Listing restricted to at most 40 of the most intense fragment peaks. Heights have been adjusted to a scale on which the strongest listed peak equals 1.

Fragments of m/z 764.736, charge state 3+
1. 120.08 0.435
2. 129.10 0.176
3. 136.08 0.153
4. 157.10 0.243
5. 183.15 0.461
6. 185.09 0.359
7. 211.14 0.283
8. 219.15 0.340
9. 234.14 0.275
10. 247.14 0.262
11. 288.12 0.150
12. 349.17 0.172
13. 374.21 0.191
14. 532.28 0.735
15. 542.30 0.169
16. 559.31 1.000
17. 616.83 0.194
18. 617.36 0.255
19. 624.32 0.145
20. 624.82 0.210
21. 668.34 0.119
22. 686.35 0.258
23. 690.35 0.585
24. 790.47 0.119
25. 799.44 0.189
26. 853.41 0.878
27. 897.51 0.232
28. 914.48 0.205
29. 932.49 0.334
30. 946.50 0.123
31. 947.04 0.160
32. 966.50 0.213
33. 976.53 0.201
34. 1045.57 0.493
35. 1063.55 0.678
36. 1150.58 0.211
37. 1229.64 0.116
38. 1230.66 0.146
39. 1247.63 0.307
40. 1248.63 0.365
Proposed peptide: FVLKEPMSLPSPIYMPIDSK - 99%
Modifications: none | Chemical formula: C107H170N22O29S2 | Matched intensity: 82% | Cleavages seen: 12 of 19 | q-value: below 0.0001 | Protein: Uncharacterized protein (Amuc_0174, B2ULX4) | Position in protein: 73-92 | Measured neutral mass: 2291.186 Da
Fragment ions: 120.08 imm F, 129.10 y(1)-18, 136.08 imm Y, 157.10 PS-28 internal, 183.15 LP-28 internal, 185.09 PS internal, 211.14 LP internal, 219.15 a(2), 234.14 y(2), 247.14 b(2), 349.17 y(3), 374.21 PIY internal, 532.28 y(9)^2, 559.31 y(5), 617.36 b(5), 624.32 y(11)^2, 624.82 y(11)^2 isotope, 690.35 y(6), 853.41 y(7), 914.48 b(8)-18, 932.49 b(8), 966.50 y(8), 1045.57 b(9), 1063.55 y(9), 1150.58 y(10), 1247.63 y(11), 1248.63 y(11) isotope

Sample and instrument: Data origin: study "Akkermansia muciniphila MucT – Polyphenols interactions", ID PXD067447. The sample under study is from Akkermansia muciniphila ATCC BAA-835. Digest: trypsin. The instrument was Orbitrap Exploris 480, and the fragmentation method was HCD.